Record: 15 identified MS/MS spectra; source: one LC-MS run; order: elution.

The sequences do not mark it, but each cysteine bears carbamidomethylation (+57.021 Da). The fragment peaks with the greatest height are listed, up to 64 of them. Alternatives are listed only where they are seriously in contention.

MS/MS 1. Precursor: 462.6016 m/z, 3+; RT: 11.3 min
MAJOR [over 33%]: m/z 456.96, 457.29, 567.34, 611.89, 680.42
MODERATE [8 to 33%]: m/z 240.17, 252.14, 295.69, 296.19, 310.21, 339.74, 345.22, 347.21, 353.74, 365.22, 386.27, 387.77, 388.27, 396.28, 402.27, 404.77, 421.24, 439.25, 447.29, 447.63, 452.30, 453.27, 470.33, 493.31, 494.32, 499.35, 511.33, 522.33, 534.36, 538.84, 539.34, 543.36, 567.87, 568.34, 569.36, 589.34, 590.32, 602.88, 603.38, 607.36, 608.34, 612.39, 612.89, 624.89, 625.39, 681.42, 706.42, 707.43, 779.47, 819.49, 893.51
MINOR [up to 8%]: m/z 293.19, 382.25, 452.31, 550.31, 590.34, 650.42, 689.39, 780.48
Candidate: HNLKNVIKEKY
Match confidence: firm
Also possible: none found
Observed mass: 1384.783 Da
Identified fragments: [(310.21, "y2"), (439.25, "y3"), (567.34, "y4"), (680.42, "y5"), (779.47, "y6"), (893.51, "y7"), (447.29, "y7 2+"), (511.33, "y8 2+"), (567.87, "y9 2+"), (624.89, "y10 2+"), (252.14, "b2"), (365.22, "b3"), (493.31, "b4"), (607.36, "b5"), (706.42, "b6"), (353.74, "b6 2+"), (819.49, "b7"), (538.84, "b9 2+"), (602.88, "b10 2+"), (293.19, "y2-NH3"), (421.24, "y3-H2O"), (550.31, "y4-NH3"), (347.21, "b3-H2O"), (589.34, "b5-H2O"), (689.39, "b6-NH3"), (456.96, "prec-H2O 3+"), (494.32, "b4 isotope"), (608.34, "b5 isotope"), (681.42, "y5 isotope"), (707.43, "b6 isotope"), (780.48, "y6 isotope")]

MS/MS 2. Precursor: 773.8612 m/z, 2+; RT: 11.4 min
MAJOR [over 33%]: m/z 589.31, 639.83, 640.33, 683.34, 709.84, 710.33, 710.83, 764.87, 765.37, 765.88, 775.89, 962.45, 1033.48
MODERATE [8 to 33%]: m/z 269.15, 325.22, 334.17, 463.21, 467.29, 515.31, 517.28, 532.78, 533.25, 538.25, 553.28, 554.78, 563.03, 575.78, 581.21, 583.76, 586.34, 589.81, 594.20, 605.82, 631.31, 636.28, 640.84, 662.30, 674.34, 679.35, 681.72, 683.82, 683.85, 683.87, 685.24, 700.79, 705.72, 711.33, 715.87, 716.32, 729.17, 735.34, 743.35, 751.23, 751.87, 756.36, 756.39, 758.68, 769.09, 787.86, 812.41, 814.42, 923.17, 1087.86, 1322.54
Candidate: KPPDDKMVHETSY
Match confidence: firm
Also possible: none found
Observed mass: 1545.708 Da
Identified fragments: [(269.15, "y2"), (636.28, "y5"), (735.34, "y6"), (709.84, "y12 2+"), (553.28, "b5"), (812.41, "b7"), (589.31, "b10 2+"), (639.83, "b11 2+"), (683.34, "b12 2+"), (764.87, "prec-H2O 2+")]

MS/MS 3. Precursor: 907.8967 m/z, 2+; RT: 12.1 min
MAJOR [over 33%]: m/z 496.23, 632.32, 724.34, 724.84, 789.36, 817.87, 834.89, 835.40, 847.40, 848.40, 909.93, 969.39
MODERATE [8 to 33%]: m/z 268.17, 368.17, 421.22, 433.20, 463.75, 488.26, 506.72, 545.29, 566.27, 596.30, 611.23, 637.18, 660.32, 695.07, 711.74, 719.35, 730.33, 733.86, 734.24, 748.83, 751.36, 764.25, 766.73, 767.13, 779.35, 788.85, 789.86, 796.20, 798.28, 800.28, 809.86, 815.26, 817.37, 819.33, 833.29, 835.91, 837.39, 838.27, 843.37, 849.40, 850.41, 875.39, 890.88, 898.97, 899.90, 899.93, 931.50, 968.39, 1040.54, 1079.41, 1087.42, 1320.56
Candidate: SKQGSGSSQPM[Oxidation]EVQEGY
Match confidence: firm
Also possible: none found
Observed mass: 1813.779 Da
Identified fragments: [(368.17, "y3"), (496.23, "y4"), (724.34, "y6"), (968.39, "y8"), (488.26, "b5"), (545.29, "b6"), (632.32, "b7"), (719.35, "b8"), (847.40, "b9"), (1079.41, "y9-NH3"), (898.97, "prec-H2O 2+"), (848.40, "b9 isotope")]

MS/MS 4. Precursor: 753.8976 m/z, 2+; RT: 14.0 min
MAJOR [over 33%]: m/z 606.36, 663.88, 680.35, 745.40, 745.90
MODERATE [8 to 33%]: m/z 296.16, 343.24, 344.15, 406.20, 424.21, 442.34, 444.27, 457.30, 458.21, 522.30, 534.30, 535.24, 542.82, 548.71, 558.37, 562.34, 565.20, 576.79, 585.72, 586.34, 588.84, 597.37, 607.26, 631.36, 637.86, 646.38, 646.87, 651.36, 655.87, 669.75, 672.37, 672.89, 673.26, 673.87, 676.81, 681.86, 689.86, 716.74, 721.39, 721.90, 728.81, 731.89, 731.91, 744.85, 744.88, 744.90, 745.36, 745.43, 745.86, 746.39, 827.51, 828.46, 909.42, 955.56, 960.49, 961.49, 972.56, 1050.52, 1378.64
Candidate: KSQIEQLKQQNY
Match confidence: firm
Also possible: none found
Observed mass: 1505.781 Da
Identified fragments: [(296.16, "y2"), (424.21, "y3"), (680.35, "y5"), (1050.52, "y8"), (646.38, "y10 2+"), (1378.64, "y11"), (689.86, "y11 2+"), (344.15, "b3"), (457.30, "b4"), (586.34, "b5"), (827.51, "b7"), (955.56, "b8"), (606.36, "b10 2+"), (406.20, "y3-H2O"), (535.24, "y4-NH3"), (558.37, "a5"), (744.90, "prec-H2O 2+")]

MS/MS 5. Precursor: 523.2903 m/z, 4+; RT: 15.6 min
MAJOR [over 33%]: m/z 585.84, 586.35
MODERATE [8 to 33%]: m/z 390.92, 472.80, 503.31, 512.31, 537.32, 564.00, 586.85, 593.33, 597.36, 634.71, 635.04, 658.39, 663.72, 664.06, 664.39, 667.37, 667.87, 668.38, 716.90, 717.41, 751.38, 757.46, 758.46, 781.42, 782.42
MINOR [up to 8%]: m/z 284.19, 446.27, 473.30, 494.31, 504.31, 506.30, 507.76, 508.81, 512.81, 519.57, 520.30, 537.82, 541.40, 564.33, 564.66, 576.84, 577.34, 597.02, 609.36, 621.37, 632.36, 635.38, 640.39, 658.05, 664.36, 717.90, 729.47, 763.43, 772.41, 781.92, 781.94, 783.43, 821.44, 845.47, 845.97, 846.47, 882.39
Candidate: TSLVKEVYPEARKKGTHF
Match confidence: firm
Also possible: none found
Observed mass: 2089.132 Da
Identified fragments: [(717.41, "y6"), (537.32, "y9 2+"), (585.84, "y10 2+"), (667.37, "y11 2+"), (716.90, "y12 2+"), (781.42, "y13 2+"), (845.47, "y14 2+"), (635.04, "y16 3+"), (664.06, "y17 3+"), (658.39, "b6"), (757.46, "b7"), (609.36, "b11 2+"), (751.38, "b13 2+"), (284.19, "b3-H2O"), (512.31, "b5-NH3"), (640.39, "b6-H2O"), (758.46, "b7 isotope")]

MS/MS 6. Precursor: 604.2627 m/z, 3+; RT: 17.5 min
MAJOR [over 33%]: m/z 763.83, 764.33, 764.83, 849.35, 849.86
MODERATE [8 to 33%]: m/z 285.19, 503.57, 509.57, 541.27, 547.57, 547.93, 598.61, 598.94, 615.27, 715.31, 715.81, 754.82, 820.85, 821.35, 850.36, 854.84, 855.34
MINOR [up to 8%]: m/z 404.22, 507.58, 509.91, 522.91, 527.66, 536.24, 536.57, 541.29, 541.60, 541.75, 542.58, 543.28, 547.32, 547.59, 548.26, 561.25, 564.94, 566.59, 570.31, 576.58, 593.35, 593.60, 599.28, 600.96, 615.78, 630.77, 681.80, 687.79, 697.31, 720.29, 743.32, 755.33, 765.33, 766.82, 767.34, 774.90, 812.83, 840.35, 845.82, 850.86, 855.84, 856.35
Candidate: LGNPAEFHDSSDHHTF
Match confidence: firm
Also possible: none found
Observed mass: 1809.766 Da
Identified fragments: [(404.22, "y3"), (541.27, "y4"), (743.32, "y6"), (615.27, "y10 2+"), (715.31, "y12 2+"), (763.83, "y13 2+"), (820.85, "y14 2+"), (547.57, "y14 3+"), (849.35, "y15 2+"), (285.19, "b3"), (754.82, "y13-H2O 2+"), (509.57, "y13 3+ or b14-H2O 3+"), (598.61, "prec-H2O 3+")]

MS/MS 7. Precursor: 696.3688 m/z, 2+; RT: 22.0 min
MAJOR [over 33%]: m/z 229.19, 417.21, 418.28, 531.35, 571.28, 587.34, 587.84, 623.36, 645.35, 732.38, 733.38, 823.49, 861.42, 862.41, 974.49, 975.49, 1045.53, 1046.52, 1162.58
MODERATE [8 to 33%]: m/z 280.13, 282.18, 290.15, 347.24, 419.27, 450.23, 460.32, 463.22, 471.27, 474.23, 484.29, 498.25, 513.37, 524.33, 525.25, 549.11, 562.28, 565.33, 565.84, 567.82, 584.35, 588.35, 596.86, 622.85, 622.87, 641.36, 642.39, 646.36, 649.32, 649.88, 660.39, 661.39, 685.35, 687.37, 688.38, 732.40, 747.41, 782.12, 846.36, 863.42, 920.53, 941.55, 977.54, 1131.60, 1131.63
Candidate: FAKALESPERPF
Match confidence: firm
Also possible: none found
Observed mass: 1390.723 Da
Identified fragments: [(419.27, "y3"), (645.35, "y5"), (732.38, "y6"), (861.42, "y7"), (974.49, "y8"), (1045.53, "y9"), (587.34, "y10 2+"), (622.85, "y11 2+"), (347.24, "b3"), (418.28, "b4"), (531.35, "b5"), (660.39, "b6"), (747.41, "b7"), (565.33, "b10 2+"), (513.37, "b5-H2O"), (642.39, "b6-H2O"), (687.37, "prec-H2O 2+"), (646.36, "y5 isotope"), (661.39, "b6 isotope"), (862.41, "y7 isotope"), (975.49, "y8 isotope"), (1046.52, "y9 isotope")]

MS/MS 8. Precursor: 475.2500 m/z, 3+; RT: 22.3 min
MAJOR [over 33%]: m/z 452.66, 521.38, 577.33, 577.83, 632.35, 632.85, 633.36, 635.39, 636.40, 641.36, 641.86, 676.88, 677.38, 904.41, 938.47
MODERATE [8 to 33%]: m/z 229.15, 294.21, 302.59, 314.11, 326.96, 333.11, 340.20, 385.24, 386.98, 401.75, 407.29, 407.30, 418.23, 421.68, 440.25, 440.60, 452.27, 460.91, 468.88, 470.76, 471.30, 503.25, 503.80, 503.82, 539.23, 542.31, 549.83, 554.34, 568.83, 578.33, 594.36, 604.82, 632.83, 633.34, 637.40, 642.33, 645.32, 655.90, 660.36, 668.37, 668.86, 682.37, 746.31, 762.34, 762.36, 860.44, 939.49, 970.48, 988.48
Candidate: AAQSKSSEDIIKF
Match confidence: firm
Also possible: none found
Observed mass: 1422.728 Da
Identified fragments: [(294.21, "y2"), (407.29, "y3"), (635.39, "y5"), (938.47, "y8"), (577.33, "y10 2+"), (641.36, "y11 2+"), (676.88, "y12 2+"), (660.36, "b7"), (904.41, "b9"), (452.66, "b9 2+"), (340.20, "b4-H2O"), (939.49, "y8 isotope")]

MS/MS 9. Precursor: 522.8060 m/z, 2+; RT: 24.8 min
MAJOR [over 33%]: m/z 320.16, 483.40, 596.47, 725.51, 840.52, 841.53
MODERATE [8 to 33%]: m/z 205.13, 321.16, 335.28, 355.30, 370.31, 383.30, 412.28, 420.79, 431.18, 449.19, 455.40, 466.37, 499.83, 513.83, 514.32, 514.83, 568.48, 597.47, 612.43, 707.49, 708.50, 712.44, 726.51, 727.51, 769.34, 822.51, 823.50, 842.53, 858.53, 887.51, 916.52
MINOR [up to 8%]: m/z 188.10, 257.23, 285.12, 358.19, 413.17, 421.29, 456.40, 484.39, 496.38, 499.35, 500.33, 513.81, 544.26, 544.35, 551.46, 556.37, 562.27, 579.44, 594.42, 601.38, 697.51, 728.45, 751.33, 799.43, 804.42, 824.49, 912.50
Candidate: KKILIEDW
Match confidence: firm
Also possible: none found
Observed mass: 1043.597 Da
Identified fragments: [(205.13, "y1"), (320.16, "y2"), (449.19, "y3"), (562.27, "y4"), (916.52, "y7"), (257.23, "b2"), (370.31, "b3"), (483.40, "b4"), (596.47, "b5"), (725.51, "b6"), (840.52, "b7"), (420.79, "b7 2+"), (188.10, "y1-NH3"), (431.18, "y3-H2O"), (544.35, "y4-H2O"), (466.37, "b4-NH3"), (579.44, "b5-NH3"), (707.49, "b6-H2O"), (822.51, "b7-H2O"), (823.50, "b7-NH3"), (455.40, "a4"), (568.48, "a5"), (697.51, "a6"), (513.83, "prec-H2O 2+"), (484.39, "b4 isotope"), (597.47, "b5 isotope"), (726.51, "b6 isotope"), (824.49, "b7-NH3 isotope"), (841.53, "b7 isotope")]

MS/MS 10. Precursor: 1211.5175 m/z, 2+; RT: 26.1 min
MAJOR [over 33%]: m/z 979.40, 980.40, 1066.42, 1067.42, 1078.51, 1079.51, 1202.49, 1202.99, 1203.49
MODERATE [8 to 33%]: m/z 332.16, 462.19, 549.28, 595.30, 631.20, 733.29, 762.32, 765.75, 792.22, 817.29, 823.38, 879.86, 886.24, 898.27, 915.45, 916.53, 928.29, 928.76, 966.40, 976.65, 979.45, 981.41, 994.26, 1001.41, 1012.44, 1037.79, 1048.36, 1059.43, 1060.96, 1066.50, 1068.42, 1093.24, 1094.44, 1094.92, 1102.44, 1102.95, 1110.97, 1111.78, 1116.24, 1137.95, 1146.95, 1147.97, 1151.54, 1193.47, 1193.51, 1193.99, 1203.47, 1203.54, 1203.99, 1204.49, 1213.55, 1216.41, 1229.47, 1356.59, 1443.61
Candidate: HITENGPTEVDYSPSDMQDSSL
Match confidence: good
Also possible: none found
Observed mass: 2421.020 Da
Identified fragments: [(549.28, "y5"), (1066.42, "y10"), (1229.47, "y11"), (1443.61, "y13"), (595.30, "b5"), (1078.51, "b10"), (1193.47, "b11"), (1356.59, "b12"), (979.40, "y9 or b9"), (1202.99, "prec-H2O 2+"), (1203.49, "prec-NH3 2+"), (1079.51, "b10 isotope")]

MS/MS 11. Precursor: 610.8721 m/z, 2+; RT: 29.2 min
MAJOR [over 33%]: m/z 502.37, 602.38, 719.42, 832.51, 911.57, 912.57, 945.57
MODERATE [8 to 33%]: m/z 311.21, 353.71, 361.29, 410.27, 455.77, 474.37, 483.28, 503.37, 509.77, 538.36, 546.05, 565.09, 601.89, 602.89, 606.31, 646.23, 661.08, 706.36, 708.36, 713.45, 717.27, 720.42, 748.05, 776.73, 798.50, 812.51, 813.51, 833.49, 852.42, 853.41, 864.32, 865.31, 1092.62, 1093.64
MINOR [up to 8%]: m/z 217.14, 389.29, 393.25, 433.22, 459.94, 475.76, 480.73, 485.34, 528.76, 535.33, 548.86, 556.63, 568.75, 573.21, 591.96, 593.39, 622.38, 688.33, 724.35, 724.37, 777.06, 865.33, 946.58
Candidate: KFIIPNVVKY
Match confidence: firm
Also possible: none found
Observed mass: 1219.730 Da
Identified fragments: [(622.38, "y5"), (719.42, "y6"), (832.51, "y7"), (945.57, "y8"), (1092.62, "y9"), (389.29, "b3"), (502.37, "b4"), (713.45, "b6"), (812.51, "b7"), (911.57, "b8"), (485.34, "b4-NH3"), (361.29, "a3"), (474.37, "a4"), (601.89, "prec-H2O 2+"), (503.37, "b4 isotope"), (720.42, "y6 isotope"), (833.49, "y7 isotope"), (912.57, "b8 isotope"), (946.58, "y8 isotope"), (1093.64, "y9 isotope")]

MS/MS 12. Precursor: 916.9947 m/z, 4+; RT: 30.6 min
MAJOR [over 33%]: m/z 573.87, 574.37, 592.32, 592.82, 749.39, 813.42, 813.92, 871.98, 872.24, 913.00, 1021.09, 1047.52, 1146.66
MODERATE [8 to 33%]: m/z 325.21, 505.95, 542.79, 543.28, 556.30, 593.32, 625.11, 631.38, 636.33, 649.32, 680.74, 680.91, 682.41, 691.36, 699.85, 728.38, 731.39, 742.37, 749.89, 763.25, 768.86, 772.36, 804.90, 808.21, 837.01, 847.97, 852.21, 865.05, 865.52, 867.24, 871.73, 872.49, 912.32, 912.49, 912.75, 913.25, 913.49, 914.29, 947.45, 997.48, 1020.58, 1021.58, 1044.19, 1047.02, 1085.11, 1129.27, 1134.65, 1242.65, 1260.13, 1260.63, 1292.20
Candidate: LGNRDYIDHVSQVQPVDGVVLVDPDLVKGKKVY
Match confidence: firm
Also possible: none found
Observed mass: 3663.950 Da
Identified fragments: [(1146.66, "y10"), (573.87, "y10 2+"), (631.38, "y11 2+"), (865.05, "y16 2+"), (1021.09, "y19 2+"), (1085.11, "y20 2+"), (1134.65, "y21 2+"), (556.30, "b5"), (947.45, "b8"), (542.79, "b9 2+"), (592.32, "b10 2+"), (699.85, "b12 2+"), (749.39, "b13 2+"), (813.42, "b14 2+"), (997.48, "b18 2+"), (1047.52, "b19 2+"), (1260.13, "b23 2+"), (1242.65, "a11"), (680.91, "y12 2+ or y19 3+"), (912.75, "prec-H2O 4+")]

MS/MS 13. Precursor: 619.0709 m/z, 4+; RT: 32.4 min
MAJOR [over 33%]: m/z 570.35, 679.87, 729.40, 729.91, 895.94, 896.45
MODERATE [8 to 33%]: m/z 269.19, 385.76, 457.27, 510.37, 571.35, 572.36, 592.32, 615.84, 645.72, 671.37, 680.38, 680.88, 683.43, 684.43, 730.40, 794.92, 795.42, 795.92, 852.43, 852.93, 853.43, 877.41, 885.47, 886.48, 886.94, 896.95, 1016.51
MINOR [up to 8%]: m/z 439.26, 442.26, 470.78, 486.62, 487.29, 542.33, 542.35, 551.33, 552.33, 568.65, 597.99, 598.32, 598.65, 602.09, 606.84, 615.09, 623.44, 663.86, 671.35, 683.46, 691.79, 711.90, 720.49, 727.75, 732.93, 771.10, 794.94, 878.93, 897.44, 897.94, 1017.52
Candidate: KNVDLLSDMVQEHDEPILKHL
Match confidence: firm
Also possible: none found
Observed mass: 2472.254 Da
Identified fragments: [(269.19, "y2"), (510.37, "y4"), (623.44, "y5"), (720.49, "y6"), (551.33, "y9 2+"), (615.84, "y10 2+"), (679.87, "y11 2+"), (729.40, "y12 2+"), (794.92, "y13 2+"), (852.43, "y14 2+"), (895.94, "y15 2+"), (457.27, "b4"), (570.35, "b5"), (683.43, "b6"), (385.76, "b7 2+"), (885.47, "b8"), (1016.51, "b9"), (877.41, "b15 2+"), (606.84, "y10-H2O 2+"), (886.94, "y15-H2O 2+"), (439.26, "b4-H2O"), (571.35, "b5 isotope"), (1017.52, "b9 isotope")]

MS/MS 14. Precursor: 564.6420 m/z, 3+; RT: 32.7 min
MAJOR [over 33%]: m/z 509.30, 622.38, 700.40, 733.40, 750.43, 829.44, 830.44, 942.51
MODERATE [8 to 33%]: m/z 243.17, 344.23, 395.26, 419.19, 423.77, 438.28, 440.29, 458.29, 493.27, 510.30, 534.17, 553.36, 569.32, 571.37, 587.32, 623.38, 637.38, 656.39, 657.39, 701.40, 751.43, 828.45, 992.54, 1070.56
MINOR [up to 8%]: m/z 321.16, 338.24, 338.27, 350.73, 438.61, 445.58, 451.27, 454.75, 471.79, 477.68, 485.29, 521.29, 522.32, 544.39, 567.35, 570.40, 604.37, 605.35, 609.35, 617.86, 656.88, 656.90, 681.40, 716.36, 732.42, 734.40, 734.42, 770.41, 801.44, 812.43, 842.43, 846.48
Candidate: SKEILEELQLNTKF
Match confidence: firm
Also possible: none found
Observed mass: 1690.904 Da
Identified fragments: [(395.26, "y3"), (509.30, "y4"), (622.38, "y5"), (750.43, "y6"), (992.54, "y8"), (617.86, "y10 2+"), (458.29, "b4"), (571.37, "b5"), (700.40, "b6"), (350.73, "b6 2+"), (829.44, "b7"), (942.51, "b8"), (471.79, "b8 2+"), (1070.56, "b9"), (604.37, "y5-H2O"), (732.42, "y6-H2O"), (733.40, "y6-NH3"), (846.48, "y7-NH3"), (440.29, "b4-H2O"), (553.36, "b5-H2O"), (812.43, "b7-NH3"), (510.30, "y4 isotope"), (623.38, "y5 isotope"), (701.40, "b6 isotope"), (734.40, "y6-NH3 isotope"), (751.43, "y6 isotope"), (830.44, "b7 isotope")]

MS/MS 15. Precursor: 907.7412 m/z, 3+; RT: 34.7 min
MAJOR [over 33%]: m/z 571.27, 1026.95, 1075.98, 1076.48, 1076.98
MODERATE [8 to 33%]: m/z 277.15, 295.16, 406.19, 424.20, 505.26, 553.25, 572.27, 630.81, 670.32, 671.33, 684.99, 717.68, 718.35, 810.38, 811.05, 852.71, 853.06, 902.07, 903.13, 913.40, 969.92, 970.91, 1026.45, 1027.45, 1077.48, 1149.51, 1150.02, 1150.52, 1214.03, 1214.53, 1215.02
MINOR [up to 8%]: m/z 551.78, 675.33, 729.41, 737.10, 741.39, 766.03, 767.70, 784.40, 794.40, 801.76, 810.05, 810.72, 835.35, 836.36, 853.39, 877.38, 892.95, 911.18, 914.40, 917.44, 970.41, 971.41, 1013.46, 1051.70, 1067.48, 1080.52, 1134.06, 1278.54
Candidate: MHPQPEDPAKESYQDANLVFEEF
Match confidence: good
Also possible: none found
Observed mass: 2720.202 Da
Identified fragments: [(295.16, "y2"), (424.20, "y3"), (571.27, "y4"), (670.32, "y5"), (835.35, "b7"), (630.81, "b11 2+"), (877.38, "b15 2+"), (969.92, "b17 2+"), (1026.95, "b18 2+"), (684.99, "b18 3+"), (1075.98, "b19 2+"), (1150.02, "b20 2+"), (1214.03, "b21 2+"), (1278.54, "b22 2+"), (853.06, "b22 3+"), (277.15, "y2-H2O"), (406.19, "y3-H2O"), (553.25, "y4-H2O"), (811.05, "b14-H2O 2+"), (902.07, "prec-H2O 3+"), (572.27, "y4 isotope"), (671.33, "y5 isotope")]

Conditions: The sample was taken from Homo sapiens. Proteogenomic atlas of the healthy human neural retina, combining long-read RNA sequencing, whole-genome sequencing and shotgun proteomics to find novel transcript and protein isoforms. Neural retina from three donors without visual impairment was digested with several proteases to maximise coverage and searched against a custom database of predicted novel open reading frames. Experimental condition: material: neural retina; clinical group: healthy (no visual impairment). Enzymatic digestion was performed using chymotrypsin. Mass spectrometer used: timsTOF Pro 2. Fragments were measured at unit resolution, so match them within 0.5 m/z.